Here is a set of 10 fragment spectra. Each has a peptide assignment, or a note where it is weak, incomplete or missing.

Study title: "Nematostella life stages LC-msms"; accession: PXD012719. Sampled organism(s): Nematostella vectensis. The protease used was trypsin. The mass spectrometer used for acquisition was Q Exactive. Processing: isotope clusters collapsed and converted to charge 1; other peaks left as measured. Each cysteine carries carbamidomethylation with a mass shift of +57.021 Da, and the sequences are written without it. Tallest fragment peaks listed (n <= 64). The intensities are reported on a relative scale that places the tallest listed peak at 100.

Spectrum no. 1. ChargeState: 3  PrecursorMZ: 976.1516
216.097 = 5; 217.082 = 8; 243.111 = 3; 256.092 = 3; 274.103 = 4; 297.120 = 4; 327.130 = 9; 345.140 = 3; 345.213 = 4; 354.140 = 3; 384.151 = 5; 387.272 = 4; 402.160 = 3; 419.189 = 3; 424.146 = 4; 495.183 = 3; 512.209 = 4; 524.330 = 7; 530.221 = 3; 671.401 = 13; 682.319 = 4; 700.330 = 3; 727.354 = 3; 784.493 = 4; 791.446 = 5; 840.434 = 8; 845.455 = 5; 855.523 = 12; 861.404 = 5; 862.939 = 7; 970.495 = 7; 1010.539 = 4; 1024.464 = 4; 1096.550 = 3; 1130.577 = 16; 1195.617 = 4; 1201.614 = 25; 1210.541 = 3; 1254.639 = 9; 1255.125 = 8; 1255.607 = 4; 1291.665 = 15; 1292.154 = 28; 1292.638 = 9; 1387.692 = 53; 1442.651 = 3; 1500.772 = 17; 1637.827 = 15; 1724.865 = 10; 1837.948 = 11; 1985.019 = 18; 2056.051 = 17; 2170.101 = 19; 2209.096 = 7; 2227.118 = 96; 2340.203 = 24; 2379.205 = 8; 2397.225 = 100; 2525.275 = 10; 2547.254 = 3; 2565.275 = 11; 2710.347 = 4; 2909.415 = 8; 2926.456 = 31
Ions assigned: [(216.097, "b3"), (217.082, "internal SE"), (256.092, "internal SEG-H2O"), (274.103, "internal SEG"), (327.130, "b4-H2O"), (345.140, "b4"), (384.151, "b5-H2O"), (387.272, "y3"), (402.160, "b5"), (512.209, "b6-H2O"), (524.330, "y4"), (530.221, "b6"), (671.401, "y5"), (682.319, "b8-H2O"), (700.330, "b8"), (855.523, "y7"), (862.939, "y14^2"), (1130.577, "y9"), (1201.614, "y10"), (1254.639, "y22-NH3^2"), (1291.665, "y23^2"), (1387.692, "y11"), (1500.772, "y12"), (1637.827, "y13"), (1724.865, "y14"), (1837.948, "y15"), (1985.019, "y16"), (2056.051, "y17"), (2170.101, "y18"), (2209.096, "y19-H2O"), (2227.118, "y19"), (2340.203, "y20"), (2379.205, "y21-H2O"), (2397.225, "y21"), (2525.275, "y22"), (2565.275, "y23-NH3")]
Candidates:
#1 GASEGQGLGNAFLSHIWACDAIFHLVR (confidence 99%)
Mods: only the fixed ones
Species: Nematostella vectensis

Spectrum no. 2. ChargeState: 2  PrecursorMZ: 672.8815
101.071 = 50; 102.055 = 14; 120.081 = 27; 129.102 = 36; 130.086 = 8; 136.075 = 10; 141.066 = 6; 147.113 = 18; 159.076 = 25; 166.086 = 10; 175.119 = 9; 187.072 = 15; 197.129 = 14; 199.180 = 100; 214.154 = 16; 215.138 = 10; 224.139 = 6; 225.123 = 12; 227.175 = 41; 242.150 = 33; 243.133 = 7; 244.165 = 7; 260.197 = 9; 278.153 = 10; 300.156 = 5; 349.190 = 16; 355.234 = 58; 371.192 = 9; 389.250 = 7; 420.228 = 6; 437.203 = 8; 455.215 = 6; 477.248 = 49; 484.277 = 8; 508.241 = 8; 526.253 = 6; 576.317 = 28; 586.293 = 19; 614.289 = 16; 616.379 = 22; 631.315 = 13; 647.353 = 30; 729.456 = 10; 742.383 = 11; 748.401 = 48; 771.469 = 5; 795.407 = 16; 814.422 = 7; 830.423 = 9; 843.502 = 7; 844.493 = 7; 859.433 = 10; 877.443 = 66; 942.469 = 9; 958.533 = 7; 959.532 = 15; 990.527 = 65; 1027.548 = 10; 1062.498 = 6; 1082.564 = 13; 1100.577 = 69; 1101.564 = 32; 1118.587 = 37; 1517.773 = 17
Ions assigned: [(101.071, "imm. Q"), (102.055, "imm. E"), (129.102, "y1-H2O"), (130.086, "y1-NH3"), (147.113, "y1"), (199.180, "a2"), (214.154, "internal IQ-CO"), (215.138, "internal LE-CO"), (225.123, "internal LE-H2O"), (227.175, "b2"), (242.150, "internal IQ"), (243.133, "internal LE"), (278.153, "y2"), (349.190, "y3"), (355.234, "b3"), (371.192, "internal QLE"), (420.228, "y4"), (477.248, "y5"), (484.277, "internal IQLE"), (576.317, "y6"), (647.353, "y7"), (748.401, "y8"), (859.433, "y9-H2O"), (877.443, "y9"), (990.527, "y10"), (1100.577, "y11-H2O"), (1101.564, "y11-NH3"), (1118.587, "y11")]
Candidates:
#1 IIQLETAVGAAMK (confidence 99%)
Mods: none
Species: Nematostella vectensis

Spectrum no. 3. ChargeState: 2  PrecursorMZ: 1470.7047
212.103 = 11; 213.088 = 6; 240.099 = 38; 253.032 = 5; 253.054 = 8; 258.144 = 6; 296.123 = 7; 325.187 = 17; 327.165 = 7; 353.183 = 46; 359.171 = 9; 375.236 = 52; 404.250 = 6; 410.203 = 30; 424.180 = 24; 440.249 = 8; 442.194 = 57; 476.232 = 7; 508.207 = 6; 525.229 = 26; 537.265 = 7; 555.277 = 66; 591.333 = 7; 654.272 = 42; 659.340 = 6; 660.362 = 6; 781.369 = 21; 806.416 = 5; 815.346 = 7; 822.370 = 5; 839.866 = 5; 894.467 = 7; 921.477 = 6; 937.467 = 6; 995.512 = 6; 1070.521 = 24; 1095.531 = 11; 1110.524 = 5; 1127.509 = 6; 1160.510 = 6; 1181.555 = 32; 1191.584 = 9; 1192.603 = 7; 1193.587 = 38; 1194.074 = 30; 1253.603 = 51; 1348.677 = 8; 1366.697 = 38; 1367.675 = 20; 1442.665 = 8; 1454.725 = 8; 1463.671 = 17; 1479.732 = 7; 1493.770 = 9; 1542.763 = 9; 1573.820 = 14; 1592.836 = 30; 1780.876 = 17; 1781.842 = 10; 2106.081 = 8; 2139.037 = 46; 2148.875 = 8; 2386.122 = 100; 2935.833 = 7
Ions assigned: [(213.088, "b2"), (258.144, "y2-H2O"), (296.123, "b3-H2O"), (327.165, "internal PTQ"), (424.180, "b4-H2O"), (440.249, "internal PTQI"), (442.194, "b4"), (537.265, "b5-H2O"), (555.277, "b5"), (591.333, "y5"), (1193.587, "y22^2"), (1253.603, "b12"), (2386.122, "y22")]
Candidates:
#1 DPTQIPWGETGADYVVESTGVFTTLEK (confidence 60%)
#2 another sequence or form (confidence 40%)

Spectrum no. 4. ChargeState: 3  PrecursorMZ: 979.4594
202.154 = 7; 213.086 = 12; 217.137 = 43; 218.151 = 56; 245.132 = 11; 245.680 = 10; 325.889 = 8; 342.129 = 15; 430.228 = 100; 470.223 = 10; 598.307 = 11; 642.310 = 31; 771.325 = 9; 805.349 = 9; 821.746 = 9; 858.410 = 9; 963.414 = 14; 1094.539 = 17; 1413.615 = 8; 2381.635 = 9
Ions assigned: [(213.086, "internal DP"), (217.137, "a2"), (218.151, "y2"), (245.132, "b2"), (342.129, "internal DPE"), (430.228, "y4"), (470.223, "internal PEDK"), (642.310, "y6"), (771.325, "internal PEDWDK"), (1094.539, "y10"), (1413.615, "b12")]
Candidates:
#1 MIDDPEDKKPEDWDKPQNIPDPDAK (confidence 90%)
Mods: none
Species: Nematostella vectensis

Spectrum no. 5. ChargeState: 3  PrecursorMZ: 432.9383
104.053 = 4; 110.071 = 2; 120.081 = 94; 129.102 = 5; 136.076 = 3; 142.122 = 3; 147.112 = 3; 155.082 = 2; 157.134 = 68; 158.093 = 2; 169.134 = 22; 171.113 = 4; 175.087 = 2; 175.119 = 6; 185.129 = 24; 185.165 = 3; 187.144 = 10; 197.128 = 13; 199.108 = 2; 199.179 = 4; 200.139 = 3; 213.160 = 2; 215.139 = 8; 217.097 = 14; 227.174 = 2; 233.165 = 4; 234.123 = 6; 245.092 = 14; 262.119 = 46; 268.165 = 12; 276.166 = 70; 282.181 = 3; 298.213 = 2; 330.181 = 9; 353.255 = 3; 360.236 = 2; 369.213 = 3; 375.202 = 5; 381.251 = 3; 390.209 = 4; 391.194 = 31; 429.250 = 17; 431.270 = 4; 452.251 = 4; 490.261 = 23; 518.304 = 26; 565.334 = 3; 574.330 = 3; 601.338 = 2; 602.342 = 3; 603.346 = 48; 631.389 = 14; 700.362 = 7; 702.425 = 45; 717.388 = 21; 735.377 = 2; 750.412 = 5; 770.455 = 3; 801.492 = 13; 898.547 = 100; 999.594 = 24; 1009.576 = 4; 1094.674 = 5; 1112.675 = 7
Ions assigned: [(129.102, "y1-H2O"), (147.112, "y1"), (157.134, "a2"), (185.129, "b2"), (268.165, "internal PVA"), (298.213, "b3"), (360.236, "y3"), (369.213, "internal TPVA"), (381.251, "b4-H2O"), (431.270, "y4"), (518.304, "y5"), (631.389, "y6"), (702.425, "y7"), (801.492, "y8"), (898.547, "y9"), (999.594, "y10"), (1094.674, "y11-H2O"), (1112.675, "y11")]
Candidates:
#1 ALLTPVAISAGRK (confidence 99%)
Mods: none
Species: Nematostella vectensis

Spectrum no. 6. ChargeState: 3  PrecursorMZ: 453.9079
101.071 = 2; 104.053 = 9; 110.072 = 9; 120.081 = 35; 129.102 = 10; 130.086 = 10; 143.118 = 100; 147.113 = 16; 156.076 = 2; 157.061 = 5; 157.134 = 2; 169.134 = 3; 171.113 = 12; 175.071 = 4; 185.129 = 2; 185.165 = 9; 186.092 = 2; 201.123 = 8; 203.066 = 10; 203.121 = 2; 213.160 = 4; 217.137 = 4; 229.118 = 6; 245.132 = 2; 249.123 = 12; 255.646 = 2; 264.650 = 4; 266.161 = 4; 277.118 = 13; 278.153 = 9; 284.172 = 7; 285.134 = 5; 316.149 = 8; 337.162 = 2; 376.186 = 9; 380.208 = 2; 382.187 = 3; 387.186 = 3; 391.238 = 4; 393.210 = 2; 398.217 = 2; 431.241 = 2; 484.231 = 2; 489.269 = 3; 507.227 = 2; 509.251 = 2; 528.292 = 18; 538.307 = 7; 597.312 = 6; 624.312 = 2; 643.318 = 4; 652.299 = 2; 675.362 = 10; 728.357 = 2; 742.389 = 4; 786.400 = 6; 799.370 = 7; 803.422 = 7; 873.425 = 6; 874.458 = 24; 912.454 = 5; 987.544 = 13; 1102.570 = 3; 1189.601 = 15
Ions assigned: [(101.071, "imm. Q"), (104.053, "imm. M"), (110.072, "imm. H"), (120.081, "imm. F"), (129.102, "y1-H2O"), (130.086, "y1-NH3"), (143.118, "a2"), (147.113, "y1"), (157.134, "internal LA-CO"), (171.113, "b2"), (175.071, "internal SD-CO"), (185.129, "internal LA"), (201.123, "internal IS"), (203.066, "internal SD"), (217.137, "internal LM-CO"), (229.118, "internal DL"), (245.132, "internal LM"), (278.153, "y2"), (285.134, "internal HF"), (316.149, "internal ISD"), (337.162, "internal AQH"), (387.186, "internal SDLA"), (391.238, "y3"), (398.217, "internal HFL"), (484.231, "internal AQHF"), (538.307, "y4"), (675.362, "y5"), (786.400, "y6-NH3"), (803.422, "y6"), (874.458, "y7"), (987.544, "y8"), (1102.570, "y9"), (1189.601, "y10")]
Candidates:
#1 GISDLAQHFLMK (confidence 99%)
Mods: none

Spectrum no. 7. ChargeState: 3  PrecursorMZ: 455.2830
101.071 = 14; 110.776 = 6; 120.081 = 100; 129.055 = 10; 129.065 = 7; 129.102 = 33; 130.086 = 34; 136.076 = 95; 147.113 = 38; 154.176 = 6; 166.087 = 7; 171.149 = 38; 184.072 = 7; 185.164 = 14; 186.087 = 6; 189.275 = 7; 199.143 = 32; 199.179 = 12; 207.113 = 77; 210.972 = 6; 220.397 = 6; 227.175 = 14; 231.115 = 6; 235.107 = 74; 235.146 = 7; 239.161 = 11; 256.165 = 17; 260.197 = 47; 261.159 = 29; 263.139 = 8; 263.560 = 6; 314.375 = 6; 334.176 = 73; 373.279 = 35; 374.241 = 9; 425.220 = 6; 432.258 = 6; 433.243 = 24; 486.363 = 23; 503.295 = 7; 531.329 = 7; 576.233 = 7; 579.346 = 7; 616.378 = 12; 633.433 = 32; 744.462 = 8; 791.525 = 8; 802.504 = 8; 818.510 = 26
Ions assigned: [(101.071, "imm. Q"), (120.081, "imm. F"), (129.102, "y1-H2O"), (130.086, "y1-NH3"), (136.076, "imm. Y"), (147.113, "y1"), (171.149, "internal VV-CO"), (186.087, "internal GQ"), (199.143, "internal VV"), (199.179, "internal LL-CO"), (207.113, "a2"), (227.175, "internal LL"), (235.107, "b2"), (235.146, "internal YV-CO"), (260.197, "y2"), (261.159, "internal FL"), (263.139, "internal YV"), (334.176, "b3"), (373.279, "y3"), (374.241, "internal FLL"), (433.243, "b4"), (486.363, "y4"), (633.433, "y5"), (744.462, "y6-NH3"), (818.510, "y7")]
Candidates:
#1 AYVVLGQFLLLK (confidence 99%)
Mods: none
Species: Nematostella vectensis

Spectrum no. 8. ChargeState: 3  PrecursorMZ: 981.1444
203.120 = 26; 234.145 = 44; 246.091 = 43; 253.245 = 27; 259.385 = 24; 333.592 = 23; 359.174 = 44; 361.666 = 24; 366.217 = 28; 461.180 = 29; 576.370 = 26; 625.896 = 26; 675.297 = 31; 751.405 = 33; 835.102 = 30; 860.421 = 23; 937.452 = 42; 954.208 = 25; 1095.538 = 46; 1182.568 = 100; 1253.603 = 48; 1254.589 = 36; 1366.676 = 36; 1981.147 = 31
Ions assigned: [(234.145, "y2"), (246.091, "b2"), (359.174, "b3"), (751.405, "y7"), (937.452, "y9"), (1095.538, "y11"), (1182.568, "y12"), (1253.603, "y13"), (1366.676, "y14")]
Candidates:
#1 NMITGTSQADCAVLIIASGTGEFEAGISK (confidence 90%)
Mods: only the fixed ones

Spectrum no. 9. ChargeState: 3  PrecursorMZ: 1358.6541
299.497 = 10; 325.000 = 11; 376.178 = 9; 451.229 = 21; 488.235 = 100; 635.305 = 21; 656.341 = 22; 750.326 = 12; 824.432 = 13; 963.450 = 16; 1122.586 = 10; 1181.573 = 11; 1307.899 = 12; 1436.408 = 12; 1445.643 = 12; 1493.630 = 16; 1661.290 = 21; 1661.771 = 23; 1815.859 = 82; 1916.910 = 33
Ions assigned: [(488.235, "y4"), (635.305, "y5"), (750.326, "y6"), (963.450, "y8"), (1445.643, "b13"), (1815.859, "y16"), (1916.910, "y17")]
Candidates:
#1 ADAEQNLEQAFEVAETQLGITPLLDAEDVNVDFPDEK (confidence 60%)
#2 another sequence or form (confidence 40%)

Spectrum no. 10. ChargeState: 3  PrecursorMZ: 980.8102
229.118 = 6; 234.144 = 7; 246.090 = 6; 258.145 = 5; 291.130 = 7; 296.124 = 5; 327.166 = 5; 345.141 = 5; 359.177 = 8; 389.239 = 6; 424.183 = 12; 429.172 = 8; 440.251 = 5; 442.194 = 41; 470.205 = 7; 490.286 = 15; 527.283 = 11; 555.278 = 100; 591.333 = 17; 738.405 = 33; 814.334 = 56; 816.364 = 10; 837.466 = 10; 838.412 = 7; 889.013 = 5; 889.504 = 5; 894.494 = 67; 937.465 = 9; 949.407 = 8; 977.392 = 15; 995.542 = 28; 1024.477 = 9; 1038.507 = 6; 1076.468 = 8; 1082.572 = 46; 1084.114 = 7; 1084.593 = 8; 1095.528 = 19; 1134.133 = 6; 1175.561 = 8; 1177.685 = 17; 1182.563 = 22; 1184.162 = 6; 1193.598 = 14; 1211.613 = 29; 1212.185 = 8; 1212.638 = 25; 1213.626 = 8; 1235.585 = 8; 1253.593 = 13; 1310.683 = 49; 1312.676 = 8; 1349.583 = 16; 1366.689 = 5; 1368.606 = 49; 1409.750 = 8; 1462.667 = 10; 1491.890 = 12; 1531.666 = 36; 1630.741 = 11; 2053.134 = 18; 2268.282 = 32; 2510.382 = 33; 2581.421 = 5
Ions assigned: [(229.118, "internal VE"), (258.145, "y2-H2O"), (296.124, "b3-H2O"), (327.166, "internal PTQ"), (345.141, "internal GETG"), (389.239, "y3"), (424.183, "b4-H2O"), (440.251, "internal PTQI"), (442.194, "b4"), (470.205, "internal PWGE"), (490.286, "y4"), (527.283, "a5"), (555.278, "b5"), (591.333, "y5"), (738.405, "y6"), (837.466, "y7"), (838.412, "b7"), (894.494, "y8"), (995.542, "y9"), (1024.477, "b9"), (1082.572, "y10"), (1211.613, "y11"), (1235.585, "b12-H2O"), (1253.593, "b12"), (1310.683, "y12"), (1368.606, "b13"), (1409.750, "y13"), (1531.666, "b14"), (1630.741, "b15")]
Candidates:
#1 DPTQIPWGETGADYVVESTGVFTTLEK (confidence 99%)
Mods: none
Species: Nematostella vectensis